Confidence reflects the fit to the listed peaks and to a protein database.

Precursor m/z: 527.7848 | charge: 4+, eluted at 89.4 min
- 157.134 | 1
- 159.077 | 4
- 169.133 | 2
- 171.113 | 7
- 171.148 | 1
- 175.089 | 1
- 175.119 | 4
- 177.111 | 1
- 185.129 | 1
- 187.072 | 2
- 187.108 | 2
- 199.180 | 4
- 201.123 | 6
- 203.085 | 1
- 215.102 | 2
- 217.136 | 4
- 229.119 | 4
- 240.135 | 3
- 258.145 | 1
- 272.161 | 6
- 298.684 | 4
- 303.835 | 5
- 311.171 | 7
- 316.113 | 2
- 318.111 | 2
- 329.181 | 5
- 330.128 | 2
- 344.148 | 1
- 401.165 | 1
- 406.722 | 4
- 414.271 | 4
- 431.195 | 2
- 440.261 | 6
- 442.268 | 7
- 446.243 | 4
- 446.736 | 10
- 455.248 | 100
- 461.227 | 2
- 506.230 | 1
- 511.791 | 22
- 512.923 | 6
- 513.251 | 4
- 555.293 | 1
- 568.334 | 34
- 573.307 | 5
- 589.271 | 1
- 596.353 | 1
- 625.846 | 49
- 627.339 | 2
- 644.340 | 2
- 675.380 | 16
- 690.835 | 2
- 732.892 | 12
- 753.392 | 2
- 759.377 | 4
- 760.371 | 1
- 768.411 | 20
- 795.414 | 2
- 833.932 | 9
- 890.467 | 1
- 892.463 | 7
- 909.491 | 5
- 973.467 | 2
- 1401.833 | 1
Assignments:
- y1, 175.12
- y4, 440.26
- y5²⁺, 298.68
- y7²⁺, 406.72
- y8, 909.49
- y8²⁺, 455.25
- y8³⁺, 303.84
- y9²⁺, 511.79
- y10²⁺, 568.33
- y11²⁺, 625.85
- y12²⁺, 675.38
- y13²⁺, 732.89
- y14²⁺, 768.41
- y15²⁺, 833.93
- y16²⁺, 890.47
- b2, 171.11
- b3, 258.15
- b4, 329.18
- b5, 442.27
- b6, 573.31
- b7, 644.34
- b8, 759.38
- b10, 973.47
- y7-NH3, 795.41
- y8-NH3, 892.46
- y8-H2O²⁺, 446.24
- y8-NH3²⁺, 446.74
- b3-H2O, 240.14
- b4-H2O, 311.17
- b6-H2O, 555.29
- a5, 414.27
- internal AL-CO, 157.13
- internal SA, 159.08
- internal MA-CO, 175.09
- internal AL, 185.13
- internal AD, 187.07
- internal DV-CO, 187.11
- internal LS, 201.12
- internal MA, 203.09
- internal DV, 215.10
- internal DL, 229.12
- internal LSA, 272.16
- internal MAD, 318.11
- internal DVD, 330.13
- internal ADVD, 401.17
- internal LMAD, 431.20
Suggested sequence: GLSALMADVDLIPSERPAPR
Probability correct: 99%
Mass error: +0.2 ppm
Intensity explained: 91%
Cleavages seen: 15 of 19
Protein: ParB-like partition protein (Pden_0007, A1AXY0)
Species: Paracoccus denitrificans
Order not shown by the fragments: G1-L2, S14-E15, P17-P19

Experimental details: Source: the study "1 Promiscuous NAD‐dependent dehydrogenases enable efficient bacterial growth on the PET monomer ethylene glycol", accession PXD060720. The sample was prepared from Paracoccus denitrificans SD1. The study asks which enzymes let Paracoccus denitrificans grow on the PET monomer ethylene glycol. Label-free whole-cell proteomics compared cells grown on ethylene glycol with cells grown on glyoxylate, and also profiled laboratory-evolved strains grown on ethylene glycol. Digestion: trypsin. The spectra come from Orbitrap Exploris 480, and fragmentation was by HCD.